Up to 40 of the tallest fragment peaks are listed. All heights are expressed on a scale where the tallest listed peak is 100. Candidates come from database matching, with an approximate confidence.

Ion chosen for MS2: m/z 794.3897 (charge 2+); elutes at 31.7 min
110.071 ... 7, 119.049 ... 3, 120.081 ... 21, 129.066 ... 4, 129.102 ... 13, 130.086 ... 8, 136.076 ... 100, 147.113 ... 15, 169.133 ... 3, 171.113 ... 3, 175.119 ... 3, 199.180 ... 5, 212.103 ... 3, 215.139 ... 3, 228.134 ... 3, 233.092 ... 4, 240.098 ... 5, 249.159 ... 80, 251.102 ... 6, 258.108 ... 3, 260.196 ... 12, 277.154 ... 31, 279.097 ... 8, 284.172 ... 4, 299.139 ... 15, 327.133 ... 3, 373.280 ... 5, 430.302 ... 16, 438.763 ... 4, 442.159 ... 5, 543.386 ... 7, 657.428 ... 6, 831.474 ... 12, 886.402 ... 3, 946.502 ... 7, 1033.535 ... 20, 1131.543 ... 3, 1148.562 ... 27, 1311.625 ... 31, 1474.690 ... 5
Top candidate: IYYDSDC(pam)NLGLLK (prob. 90%)
Chemical formula: C71H110N16O23S
Precursor mass error: -0.1 ppm
Explained intensity: 86%
Bond coverage: 12 of 12
Protein match: Ketol-acid reductoisomerase (NADP(+)) (ilvC, A3DIE1)
Residues: 4-16
Taxon: Acetivibrio thermocellus
Order taken from the database: none
Peak identities: 129.10 -> y(1)-H2O, 130.09 -> y(1)-NH3, 136.08 -> imm Y, 147.11 -> y(1), 171.11 -> internal-LG, 228.13 -> internal-NL, 249.16 -> a(2), 251.10 -> internal-YD-CO, 260.20 -> y(2), 277.15 -> b(2), 279.10 -> internal-YD, 299.14 -> internal-YY-CO, 327.13 -> internal-YY, 373.28 -> y(3), 430.30 -> y(4), 442.16 -> internal-YYD, 543.39 -> y(5), 657.43 -> y(6), 831.47 -> y(7), 946.50 -> y(8), 1033.54 -> y(9), 1131.54 -> y(10)-NH3, 1148.56 -> y(10), 1311.63 -> y(11), 1474.69 -> y(12)

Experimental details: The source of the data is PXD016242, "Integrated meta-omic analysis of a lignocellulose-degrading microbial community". Sample details: organism: SEM1b microbial consortium (Ruminiclostridium thermocellum, Coprothermobacter proteolyticus, Methanothermobacter thermautotrophicus and others); material: cells from culture; medium: spruce cellulose medium; time: 13 h. Proteins were cut into peptides with trypsin. Tandem mass spectra were obtained on Q Exactive by means of HCD fragmentation.